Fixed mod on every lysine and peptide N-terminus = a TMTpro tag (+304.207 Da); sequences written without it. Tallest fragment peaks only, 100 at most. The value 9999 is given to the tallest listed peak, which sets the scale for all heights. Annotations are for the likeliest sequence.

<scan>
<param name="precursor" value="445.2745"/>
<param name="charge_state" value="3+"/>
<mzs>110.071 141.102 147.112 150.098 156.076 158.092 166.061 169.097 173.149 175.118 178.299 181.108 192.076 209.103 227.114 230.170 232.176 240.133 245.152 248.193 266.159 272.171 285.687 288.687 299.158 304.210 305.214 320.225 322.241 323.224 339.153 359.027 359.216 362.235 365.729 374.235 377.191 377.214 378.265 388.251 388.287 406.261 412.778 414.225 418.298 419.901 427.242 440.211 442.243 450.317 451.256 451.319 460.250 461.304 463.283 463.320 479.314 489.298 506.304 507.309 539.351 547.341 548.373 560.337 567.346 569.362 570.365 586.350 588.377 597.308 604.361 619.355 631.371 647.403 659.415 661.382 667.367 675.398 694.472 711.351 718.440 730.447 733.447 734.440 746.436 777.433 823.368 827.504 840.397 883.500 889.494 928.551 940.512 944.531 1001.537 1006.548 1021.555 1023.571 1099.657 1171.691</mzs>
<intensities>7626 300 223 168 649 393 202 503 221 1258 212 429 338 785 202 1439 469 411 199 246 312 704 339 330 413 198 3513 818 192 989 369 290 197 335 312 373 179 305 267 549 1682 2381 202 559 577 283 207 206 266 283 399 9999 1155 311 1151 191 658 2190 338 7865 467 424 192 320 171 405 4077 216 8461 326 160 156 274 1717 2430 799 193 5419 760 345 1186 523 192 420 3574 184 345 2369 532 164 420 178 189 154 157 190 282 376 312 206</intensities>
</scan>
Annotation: 451.319 y1 +K; 588.377 y2 +H; 659.415 y3 +A; 730.447 y4 +A; 365.729 y4++; 827.504 y5 +P; 928.551 y6 +T; 406.261 b1 +T; 507.309 b2 +T; 604.361 b3 +P; 675.398 b4 +A; 746.436 b5 +A; 883.500 b6 +H; 570.365 y2-H2O; 489.298 b2-H2O; 586.350 b3-H2O; 378.265 a1; 479.314 a2; 647.403 a4; 718.440 a5; 141.102 int(PA-CO); 169.097 int(PA); 181.108 int(AH-CO); 209.103 int(AH); 240.133 int(PAA); 377.191 int(PAAH); 110.071 immonium H; 305.214 tag ion
Sequence: TTPAAHK (confidence 99%)
Monoisotopic mass: 1332.8011 Da | Share of listed intensity explained: 70% | Bond coverage: 6 of 6 | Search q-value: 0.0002

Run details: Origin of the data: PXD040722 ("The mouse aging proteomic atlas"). Origin (species): Mus musculus. Sample details: strain: C57BL/6J; genotype: wild type; mixed in run: ages 6, 15, 24 and 30 months. Digestion enzyme: trypsin. The mass spectrometer was Orbitrap Fusion Lumos.